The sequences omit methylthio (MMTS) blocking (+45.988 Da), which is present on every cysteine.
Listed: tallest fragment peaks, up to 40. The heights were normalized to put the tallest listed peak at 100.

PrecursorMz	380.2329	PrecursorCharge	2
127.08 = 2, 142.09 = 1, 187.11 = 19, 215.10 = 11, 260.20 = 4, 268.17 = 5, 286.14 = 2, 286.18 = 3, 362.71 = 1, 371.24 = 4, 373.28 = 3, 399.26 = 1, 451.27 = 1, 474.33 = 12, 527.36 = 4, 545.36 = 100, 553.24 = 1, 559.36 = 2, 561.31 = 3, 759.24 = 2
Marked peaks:
- a2, 187.11
- b2, 215.10
- y2, 260.20
- int ATL-H2O, 268.17
- b3, 286.14
- int ATL, 286.18
- y3, 373.28
- int ATLL, 399.26
- y4, 474.33
- y5, 545.36
Best hit: DVATLLK [very strong]
Calculated monoisotopic mass: 758.4538 Da; Error: -3.4 ppm; Backbone bonds with an ion: 4 of 6; Organism: Trypanosoma brucei; Neutral mass: 758.451 Da; Order not fixed by the main ion series: D1-V2, L6-K7

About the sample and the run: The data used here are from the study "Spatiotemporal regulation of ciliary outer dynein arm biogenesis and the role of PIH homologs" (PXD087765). Source species: Trypanosoma brucei. The sample: genotype: PIH1D1 RNAi knockdown. Cleavage enzyme: trypsin. The instrument used was TripleTOF 5600.